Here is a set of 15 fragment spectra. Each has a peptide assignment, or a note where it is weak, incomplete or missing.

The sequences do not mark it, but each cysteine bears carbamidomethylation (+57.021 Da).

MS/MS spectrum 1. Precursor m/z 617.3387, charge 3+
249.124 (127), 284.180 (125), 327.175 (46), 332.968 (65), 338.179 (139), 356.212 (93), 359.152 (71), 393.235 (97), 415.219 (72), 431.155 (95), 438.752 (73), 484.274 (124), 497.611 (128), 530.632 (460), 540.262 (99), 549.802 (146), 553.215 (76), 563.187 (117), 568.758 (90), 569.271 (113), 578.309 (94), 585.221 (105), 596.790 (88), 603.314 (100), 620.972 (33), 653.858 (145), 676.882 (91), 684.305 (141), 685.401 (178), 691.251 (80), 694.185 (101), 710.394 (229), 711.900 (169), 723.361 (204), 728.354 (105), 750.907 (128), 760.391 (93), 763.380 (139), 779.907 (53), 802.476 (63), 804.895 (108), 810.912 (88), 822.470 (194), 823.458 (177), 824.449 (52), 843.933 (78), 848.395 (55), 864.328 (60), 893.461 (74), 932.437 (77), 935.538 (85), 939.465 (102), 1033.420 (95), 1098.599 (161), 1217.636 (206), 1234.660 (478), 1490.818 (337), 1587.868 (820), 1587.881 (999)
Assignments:
685.401 y6
822.470 y7 +H
935.538 y8 +I
1098.599 y9 +Y
549.802 y9++
653.858 y11++ +AH
710.394 y12++ +L
1490.818 y13 +A
497.611 y13+++
1587.881 y14 +P
1217.636 y10-H2O
1234.660 b11-H2O
779.907 b14-H2O++
338.179 int(IHS)
Sequence: YVPALAHYIHSLNPVR - 99%
Chemical formula: C87H132N24O21
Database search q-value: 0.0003
Species: Mus musculus
Measured neutral mass: 1848.994 Da

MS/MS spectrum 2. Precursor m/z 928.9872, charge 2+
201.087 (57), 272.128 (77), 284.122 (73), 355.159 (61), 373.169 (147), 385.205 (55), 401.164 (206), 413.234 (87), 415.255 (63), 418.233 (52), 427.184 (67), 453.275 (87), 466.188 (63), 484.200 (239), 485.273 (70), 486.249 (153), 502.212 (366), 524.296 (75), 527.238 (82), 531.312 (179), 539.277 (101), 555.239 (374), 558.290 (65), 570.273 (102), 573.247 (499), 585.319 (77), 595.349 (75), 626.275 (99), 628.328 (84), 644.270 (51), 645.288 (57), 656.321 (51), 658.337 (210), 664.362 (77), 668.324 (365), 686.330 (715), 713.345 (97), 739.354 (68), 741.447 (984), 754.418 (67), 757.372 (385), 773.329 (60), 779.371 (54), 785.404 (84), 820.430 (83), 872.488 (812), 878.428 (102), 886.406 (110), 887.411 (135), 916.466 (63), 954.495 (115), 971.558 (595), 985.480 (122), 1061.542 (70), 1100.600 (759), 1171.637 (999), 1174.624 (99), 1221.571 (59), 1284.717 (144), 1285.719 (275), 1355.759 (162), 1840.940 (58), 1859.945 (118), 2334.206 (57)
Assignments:
418.233 y4
531.312 y5 +L
741.447 y7 +PI
872.488 y8 +M
971.558 y9 +V
1100.600 y10 +E
1171.637 y11 +A
1284.717 y12 +L
1355.759 y13 +A
201.087 b2 +AE
272.128 b3 +A
401.164 b4 +E
502.212 b5 +T
573.247 b6 +A
686.330 b7 +L
757.372 b8 +A
886.406 b9 +E
985.480 b10 +V
820.430 y16-NH3++
484.200 b5-H2O
555.239 b6-H2O
668.324 b7-H2O
739.354 b8-H2O
373.169 a4
658.337 a7
385.205 int(ALAE)
Sequence: AEAETALAEVMPILEAAK - 99%
Chemical formula: C81H137N19O28S
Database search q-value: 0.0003
Species: Mus musculus
Measured neutral mass: 1855.960 Da

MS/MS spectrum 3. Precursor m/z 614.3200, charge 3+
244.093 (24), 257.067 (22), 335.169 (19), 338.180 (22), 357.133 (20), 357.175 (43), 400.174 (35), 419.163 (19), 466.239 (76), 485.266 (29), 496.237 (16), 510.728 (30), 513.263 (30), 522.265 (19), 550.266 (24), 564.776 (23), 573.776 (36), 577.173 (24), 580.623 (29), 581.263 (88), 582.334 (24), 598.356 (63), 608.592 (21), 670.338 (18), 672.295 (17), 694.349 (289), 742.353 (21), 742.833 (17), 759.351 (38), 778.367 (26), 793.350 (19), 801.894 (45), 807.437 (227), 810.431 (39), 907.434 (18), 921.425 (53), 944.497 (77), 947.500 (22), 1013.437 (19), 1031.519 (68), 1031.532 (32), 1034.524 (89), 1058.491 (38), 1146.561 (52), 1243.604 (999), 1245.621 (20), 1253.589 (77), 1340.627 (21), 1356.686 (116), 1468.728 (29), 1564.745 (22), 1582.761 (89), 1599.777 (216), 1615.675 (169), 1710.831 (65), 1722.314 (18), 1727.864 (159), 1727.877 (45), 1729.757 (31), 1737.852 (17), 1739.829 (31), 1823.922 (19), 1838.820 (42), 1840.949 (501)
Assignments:
694.349 y6
807.437 y7 +I
1599.777 y13
1727.864 y14 +K
1034.524 b8
1340.627 y11-NH3
1582.761 y13-NH3
1710.831 y14-NH3
1564.745 b13-NH3
1840.949 parent
Sequence: IKEIMCKMIEMSSIK - 90%
Chemical formula: C78H141N19O23S4
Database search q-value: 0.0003
Species: Mus musculus
Measured neutral mass: 1839.938 Da

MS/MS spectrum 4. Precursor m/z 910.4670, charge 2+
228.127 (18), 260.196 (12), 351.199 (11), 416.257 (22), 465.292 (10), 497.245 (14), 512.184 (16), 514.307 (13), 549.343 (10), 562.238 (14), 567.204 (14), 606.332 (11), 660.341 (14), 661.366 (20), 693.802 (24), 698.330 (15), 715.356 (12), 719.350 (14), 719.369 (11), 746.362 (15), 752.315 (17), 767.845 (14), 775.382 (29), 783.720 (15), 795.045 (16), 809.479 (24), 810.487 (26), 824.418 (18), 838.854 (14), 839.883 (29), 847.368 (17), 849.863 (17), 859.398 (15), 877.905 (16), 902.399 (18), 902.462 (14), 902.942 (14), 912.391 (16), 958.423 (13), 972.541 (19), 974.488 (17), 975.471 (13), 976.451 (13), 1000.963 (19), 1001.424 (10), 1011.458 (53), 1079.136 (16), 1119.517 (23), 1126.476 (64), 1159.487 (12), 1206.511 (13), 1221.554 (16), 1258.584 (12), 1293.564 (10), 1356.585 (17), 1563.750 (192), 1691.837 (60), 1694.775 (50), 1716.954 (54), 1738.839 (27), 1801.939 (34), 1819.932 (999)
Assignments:
416.257 y3 +QLR
660.341 y5 +ED
1011.458 y8 +YMG
1126.476 y9 +D
1563.750 y13
1691.837 y14 +K
809.479 b7
972.541 b8 +Y
1221.554 y10-H2O
1819.932 parent
Sequence: KKPLNIDYMGEDQLR - 99%
Chemical formula: C79H130N22O25S
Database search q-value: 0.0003
Species: Mus musculus
Measured neutral mass: 1818.919 Da

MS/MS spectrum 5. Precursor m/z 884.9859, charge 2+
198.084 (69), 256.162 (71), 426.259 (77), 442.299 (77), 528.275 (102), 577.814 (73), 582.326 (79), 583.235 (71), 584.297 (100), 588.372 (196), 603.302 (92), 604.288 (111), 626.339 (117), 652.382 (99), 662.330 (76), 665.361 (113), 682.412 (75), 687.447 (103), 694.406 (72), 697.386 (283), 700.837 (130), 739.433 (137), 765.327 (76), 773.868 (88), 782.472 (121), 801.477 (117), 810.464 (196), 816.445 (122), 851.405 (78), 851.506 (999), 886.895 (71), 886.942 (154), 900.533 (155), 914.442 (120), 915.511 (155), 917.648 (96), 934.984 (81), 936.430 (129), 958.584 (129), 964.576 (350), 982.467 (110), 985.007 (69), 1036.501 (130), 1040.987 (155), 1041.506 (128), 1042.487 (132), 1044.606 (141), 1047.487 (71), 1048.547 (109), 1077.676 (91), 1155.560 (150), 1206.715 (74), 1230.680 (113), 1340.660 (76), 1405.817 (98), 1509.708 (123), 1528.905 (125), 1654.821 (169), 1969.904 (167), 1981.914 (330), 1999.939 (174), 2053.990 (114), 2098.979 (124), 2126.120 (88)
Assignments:
604.288 y5
816.445 y7 +VL
915.511 y8 +V
Sequence: IQLQEELVVLVNDEK - 60%
Measured neutral mass: 1767.957 Da

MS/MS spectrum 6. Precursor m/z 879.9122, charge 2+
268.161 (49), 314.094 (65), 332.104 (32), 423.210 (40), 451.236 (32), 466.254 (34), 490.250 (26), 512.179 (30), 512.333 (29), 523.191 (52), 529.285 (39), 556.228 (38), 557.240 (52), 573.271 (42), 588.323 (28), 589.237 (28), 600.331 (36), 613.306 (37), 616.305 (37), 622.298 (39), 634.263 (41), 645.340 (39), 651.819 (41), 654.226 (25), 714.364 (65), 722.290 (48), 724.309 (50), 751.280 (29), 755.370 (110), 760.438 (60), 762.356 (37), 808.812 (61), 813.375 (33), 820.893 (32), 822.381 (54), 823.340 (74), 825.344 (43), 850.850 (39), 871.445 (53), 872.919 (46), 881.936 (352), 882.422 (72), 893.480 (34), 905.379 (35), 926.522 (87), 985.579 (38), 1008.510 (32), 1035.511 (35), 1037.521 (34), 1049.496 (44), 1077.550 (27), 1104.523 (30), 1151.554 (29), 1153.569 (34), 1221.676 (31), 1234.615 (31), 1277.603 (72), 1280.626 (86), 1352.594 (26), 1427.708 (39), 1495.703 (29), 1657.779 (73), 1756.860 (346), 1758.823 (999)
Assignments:
724.309 y6
1037.521 y9 +TVI
1280.626 y11 +KD
1427.708 y12 +F
714.364 y12++
822.381 y14++ +SE
332.104 b3 +DSE
722.290 b6 +FKD
823.340 b7 +T
1035.511 b9 +VI
1352.594 b12 +SET
813.375 y14-H2O++
314.094 b3-H2O
905.379 b8-NH3
1104.523 b10-H2O
Sequence: DSEFKDTVISETMEK - 90%
Chemical formula: C74H119N17O30S
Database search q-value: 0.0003
Species: Mus musculus
Measured neutral mass: 1757.810 Da

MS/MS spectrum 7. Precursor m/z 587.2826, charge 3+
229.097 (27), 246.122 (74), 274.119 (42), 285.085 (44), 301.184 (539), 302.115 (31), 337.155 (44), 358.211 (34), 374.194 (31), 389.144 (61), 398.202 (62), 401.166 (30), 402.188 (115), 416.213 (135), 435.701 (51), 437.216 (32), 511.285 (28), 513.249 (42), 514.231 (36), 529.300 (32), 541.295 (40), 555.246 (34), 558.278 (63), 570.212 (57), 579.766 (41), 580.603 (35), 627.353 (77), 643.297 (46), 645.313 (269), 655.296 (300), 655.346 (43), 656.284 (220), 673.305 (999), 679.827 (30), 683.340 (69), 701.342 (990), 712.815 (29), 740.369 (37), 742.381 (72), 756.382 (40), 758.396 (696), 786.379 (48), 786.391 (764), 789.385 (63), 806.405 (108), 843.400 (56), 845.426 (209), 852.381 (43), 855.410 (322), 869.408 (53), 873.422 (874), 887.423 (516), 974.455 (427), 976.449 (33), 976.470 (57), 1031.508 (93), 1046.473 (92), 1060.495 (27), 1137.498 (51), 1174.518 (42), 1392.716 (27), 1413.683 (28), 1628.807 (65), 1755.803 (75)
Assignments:
645.313 y12++
758.396 y14++ +LL
558.278 b5
786.391 b7 +EV
873.422 b8 +S
855.410 b8-H2O
845.426 a8
Sequence: EDLLSEVSGPSCPLTR - 25%
Measured neutral mass: 1758.826 Da

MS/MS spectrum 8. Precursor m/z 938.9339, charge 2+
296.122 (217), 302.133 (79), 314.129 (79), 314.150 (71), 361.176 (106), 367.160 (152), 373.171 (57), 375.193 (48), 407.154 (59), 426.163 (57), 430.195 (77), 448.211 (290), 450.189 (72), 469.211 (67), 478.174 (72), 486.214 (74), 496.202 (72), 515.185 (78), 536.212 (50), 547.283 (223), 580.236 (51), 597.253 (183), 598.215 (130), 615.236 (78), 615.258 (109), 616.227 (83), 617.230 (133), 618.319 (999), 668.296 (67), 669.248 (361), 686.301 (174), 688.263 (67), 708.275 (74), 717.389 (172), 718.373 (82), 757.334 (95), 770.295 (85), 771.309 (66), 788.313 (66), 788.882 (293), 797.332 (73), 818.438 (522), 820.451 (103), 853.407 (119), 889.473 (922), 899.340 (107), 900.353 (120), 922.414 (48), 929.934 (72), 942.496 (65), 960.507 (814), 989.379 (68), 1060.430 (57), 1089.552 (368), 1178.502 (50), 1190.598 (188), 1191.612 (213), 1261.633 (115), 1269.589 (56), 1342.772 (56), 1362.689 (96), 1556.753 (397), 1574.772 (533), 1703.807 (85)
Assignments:
448.211 y4
547.283 y5 +V
618.319 y6 +A
717.389 y7 +V
818.438 y8 +T
889.473 y9 +A
960.507 y10 +A
1089.552 y11 +E
1190.598 y12 +T
1261.633 y13 +A
1362.689 y14 +T
1574.772 y16 +PD
1703.807 y17 +E
515.185 b4
616.227 b5 +T
788.313 b7 +AT
942.496 y10-H2O
1556.753 y16-H2O
598.215 b5-H2O
669.248 b6-H2O
770.295 b7-H2O
899.340 b8-H2O
929.934 parent-H2O++
302.133 int(ATE)
373.171 int(ATEA)
615.258 int(PDTATE)
Sequence: (+42.01)-MEPDTATEAATVAVSDAR - 99%
Chemical formula: C76H125N21O32S
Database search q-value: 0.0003
Species: Mus musculus
Measured neutral mass: 1875.853 Da

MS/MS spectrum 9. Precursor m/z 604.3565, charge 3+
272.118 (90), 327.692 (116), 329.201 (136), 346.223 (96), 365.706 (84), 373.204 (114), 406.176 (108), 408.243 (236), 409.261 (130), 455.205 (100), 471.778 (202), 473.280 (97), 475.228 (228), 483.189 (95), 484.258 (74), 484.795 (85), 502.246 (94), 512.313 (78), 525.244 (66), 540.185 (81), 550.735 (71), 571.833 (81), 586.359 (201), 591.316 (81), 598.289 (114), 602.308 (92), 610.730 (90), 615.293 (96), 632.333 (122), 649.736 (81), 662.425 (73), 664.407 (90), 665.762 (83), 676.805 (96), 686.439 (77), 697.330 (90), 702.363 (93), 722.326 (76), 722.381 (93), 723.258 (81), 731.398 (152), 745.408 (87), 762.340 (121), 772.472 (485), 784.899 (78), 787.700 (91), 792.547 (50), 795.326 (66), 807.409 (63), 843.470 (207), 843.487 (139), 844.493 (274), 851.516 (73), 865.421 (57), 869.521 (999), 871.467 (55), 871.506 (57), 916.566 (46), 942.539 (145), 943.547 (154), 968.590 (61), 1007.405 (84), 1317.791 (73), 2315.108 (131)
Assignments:
473.280 y4
586.359 y5 +L
772.472 y7 +SV
869.521 y8 +P
968.590 y9 +V
484.795 y9++
1317.791 y12 +HLV
843.487 b7
942.539 b8 +V
471.778 b8++
851.516 y8-H2O
943.547 b8 13C
Sequence: LKDHHLVVPSVLQGLR - 90%
Chemical formula: C82H139N25O21
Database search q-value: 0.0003
Species: Mus musculus
Measured neutral mass: 1810.048 Da

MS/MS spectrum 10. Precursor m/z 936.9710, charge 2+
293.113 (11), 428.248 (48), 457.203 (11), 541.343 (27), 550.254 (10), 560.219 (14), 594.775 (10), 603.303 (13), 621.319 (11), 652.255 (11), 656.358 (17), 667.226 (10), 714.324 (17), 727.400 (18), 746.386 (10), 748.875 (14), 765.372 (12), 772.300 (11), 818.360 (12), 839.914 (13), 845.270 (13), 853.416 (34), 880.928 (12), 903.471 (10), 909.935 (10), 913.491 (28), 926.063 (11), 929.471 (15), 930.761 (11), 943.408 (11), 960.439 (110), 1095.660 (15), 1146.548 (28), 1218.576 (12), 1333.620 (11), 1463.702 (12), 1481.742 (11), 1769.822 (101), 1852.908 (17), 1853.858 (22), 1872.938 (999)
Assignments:
603.303 y5
960.439 y8 +PEM
1146.548 y10 +SV
428.248 b4
541.343 b5 +I
656.358 b6 +D
727.400 b7 +A
913.491 b9 +SV
943.408 y8-NH3
1872.938 parent
Sequence: LKGEIDASVPEMEADLR - 90%
Chemical formula: C79H133N21O29S
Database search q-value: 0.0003
Species: Mus musculus
Measured neutral mass: 1871.927 Da

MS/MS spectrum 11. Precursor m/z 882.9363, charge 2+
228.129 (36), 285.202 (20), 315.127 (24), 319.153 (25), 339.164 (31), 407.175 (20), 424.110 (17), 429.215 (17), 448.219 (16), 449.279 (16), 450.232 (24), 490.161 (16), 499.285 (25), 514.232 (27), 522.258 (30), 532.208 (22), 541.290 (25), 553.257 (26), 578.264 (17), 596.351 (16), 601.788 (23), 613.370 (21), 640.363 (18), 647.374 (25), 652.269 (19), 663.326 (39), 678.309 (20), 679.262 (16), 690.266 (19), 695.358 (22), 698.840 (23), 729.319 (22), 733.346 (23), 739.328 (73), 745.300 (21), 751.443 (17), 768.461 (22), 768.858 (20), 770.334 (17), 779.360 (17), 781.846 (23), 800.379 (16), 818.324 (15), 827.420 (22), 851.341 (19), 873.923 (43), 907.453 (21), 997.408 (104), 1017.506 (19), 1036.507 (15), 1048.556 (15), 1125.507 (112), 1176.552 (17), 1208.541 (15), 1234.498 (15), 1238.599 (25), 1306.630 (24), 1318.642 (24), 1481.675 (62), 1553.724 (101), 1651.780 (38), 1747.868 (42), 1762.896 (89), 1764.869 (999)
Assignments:
739.328 y6
997.408 y8 +EE
1125.507 y9 +K
1238.599 y10 +L
1481.675 y12 +EN
1651.780 y14 +VA
640.363 b6
768.461 b7 +K
851.341 y7-NH3
751.443 b7-NH3
873.923 parent-H2O++
1764.869 parent
Sequence: LVAENLKEEYQEDGK - 90%
Chemical formula: C76H121N19O29
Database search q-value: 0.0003
Species: Mus musculus
Measured neutral mass: 1763.858 Da

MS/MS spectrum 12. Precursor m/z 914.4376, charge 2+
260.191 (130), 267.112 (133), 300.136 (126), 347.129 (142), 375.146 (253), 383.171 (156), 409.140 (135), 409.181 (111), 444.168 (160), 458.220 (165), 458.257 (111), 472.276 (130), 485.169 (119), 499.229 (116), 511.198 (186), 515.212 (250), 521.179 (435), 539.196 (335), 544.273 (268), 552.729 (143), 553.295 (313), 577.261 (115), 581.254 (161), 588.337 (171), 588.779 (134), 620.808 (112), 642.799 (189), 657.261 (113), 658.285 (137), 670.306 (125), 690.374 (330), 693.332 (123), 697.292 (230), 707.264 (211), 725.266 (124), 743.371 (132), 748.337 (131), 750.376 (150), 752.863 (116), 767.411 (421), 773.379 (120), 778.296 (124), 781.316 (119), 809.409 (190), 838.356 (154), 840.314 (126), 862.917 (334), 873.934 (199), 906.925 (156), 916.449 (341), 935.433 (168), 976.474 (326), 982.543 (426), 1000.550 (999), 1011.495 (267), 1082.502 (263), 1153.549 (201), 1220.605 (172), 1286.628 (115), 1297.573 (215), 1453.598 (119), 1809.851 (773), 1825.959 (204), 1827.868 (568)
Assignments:
260.191 y2 +LK
472.276 y4 +DP
690.374 y6 +AF
1011.495 y9 +SM(+15.99)S
1082.502 y10 +A
1153.549 y11 +A
642.799 y12++ +M
544.273 b5
658.285 b6-NH3
1453.598 b14-H2O
Sequence: QSTQVMAASM(+15.99)SAFDPLK - 90%
Chemical formula: C77H126N20O27S2
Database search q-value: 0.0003
Species: Mus musculus
Measured neutral mass: 1826.861 Da

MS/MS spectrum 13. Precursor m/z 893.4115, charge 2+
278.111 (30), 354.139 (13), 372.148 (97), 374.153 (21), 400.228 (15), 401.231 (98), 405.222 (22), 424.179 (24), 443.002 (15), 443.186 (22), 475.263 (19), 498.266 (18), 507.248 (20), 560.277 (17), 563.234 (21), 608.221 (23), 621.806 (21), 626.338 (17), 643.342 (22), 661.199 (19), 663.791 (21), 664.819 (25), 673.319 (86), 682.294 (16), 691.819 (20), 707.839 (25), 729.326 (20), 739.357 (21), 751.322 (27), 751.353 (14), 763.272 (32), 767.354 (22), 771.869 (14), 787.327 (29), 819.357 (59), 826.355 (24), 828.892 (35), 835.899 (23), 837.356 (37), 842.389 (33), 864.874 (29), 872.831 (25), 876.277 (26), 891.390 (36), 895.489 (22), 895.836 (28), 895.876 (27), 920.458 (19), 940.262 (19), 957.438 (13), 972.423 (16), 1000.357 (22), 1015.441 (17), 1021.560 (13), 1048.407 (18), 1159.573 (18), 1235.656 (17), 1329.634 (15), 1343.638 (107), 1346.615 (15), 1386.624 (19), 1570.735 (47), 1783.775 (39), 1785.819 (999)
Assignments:
400.228 y4
643.342 y6 +KD
920.458 y8 +NY
1343.638 y11 +PYY
707.839 y12++ +A
771.869 y13++ +Q
835.899 y14++ +Q
372.148 b3 +DQQ
443.186 b4 +A
354.139 b3-H2O
1785.819 parent
Sequence: DQQAPYYNYKDPAGR - 90%
Chemical formula: C79H112N22O26
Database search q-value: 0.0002
Species: Mus musculus
Measured neutral mass: 1784.808 Da

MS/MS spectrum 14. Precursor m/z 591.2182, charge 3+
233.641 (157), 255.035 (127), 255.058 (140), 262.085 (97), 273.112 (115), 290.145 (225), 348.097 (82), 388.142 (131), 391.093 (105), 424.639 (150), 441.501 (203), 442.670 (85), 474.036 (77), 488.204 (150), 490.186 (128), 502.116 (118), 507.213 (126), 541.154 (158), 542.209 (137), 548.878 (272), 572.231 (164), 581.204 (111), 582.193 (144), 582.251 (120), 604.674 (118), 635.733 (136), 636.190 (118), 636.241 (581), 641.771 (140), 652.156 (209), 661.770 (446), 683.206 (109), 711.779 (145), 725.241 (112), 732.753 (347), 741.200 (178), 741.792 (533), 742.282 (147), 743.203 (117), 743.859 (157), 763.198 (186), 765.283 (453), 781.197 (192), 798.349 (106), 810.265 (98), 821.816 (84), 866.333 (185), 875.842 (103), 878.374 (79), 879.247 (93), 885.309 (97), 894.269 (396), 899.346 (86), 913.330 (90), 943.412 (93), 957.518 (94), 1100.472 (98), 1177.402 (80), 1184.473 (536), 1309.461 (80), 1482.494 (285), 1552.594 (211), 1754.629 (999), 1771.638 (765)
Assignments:
741.792 y11++
821.816 y12++ +C
582.193 b4
262.085 a2
Sequence: ECYEEFCSYEEAR - 90%
Chemical formula: C74H102N18O29S2
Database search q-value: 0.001
Species: Mus musculus
Measured neutral mass: 1770.633 Da

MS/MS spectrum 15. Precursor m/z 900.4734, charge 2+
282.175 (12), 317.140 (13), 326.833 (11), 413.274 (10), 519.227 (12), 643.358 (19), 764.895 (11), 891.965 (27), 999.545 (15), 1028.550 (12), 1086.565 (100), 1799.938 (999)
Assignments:
643.358 y5
999.545 y8 +QVE
1086.565 y9 +S
413.274 b4
1028.550 b9
764.895 b13++
891.965 parent-NH3++
1799.938 parent
Sequence: LVSLWDSQVEQSRPR - 90%
Chemical formula: C78H126N24O25
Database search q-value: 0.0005
Species: Mus musculus
Measured neutral mass: 1798.932 Da

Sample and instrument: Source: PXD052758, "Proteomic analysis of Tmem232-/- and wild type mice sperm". The biological material was derived from Mus musculus. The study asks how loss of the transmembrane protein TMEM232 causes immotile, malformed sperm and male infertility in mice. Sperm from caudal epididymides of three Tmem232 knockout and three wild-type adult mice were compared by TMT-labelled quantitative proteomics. The peptides come from proteins digested with trypsin. MS/MS acquired on timsTOF Pro. Fragment peaks have been charge-reduced to 1+ wherever their charge could be determined.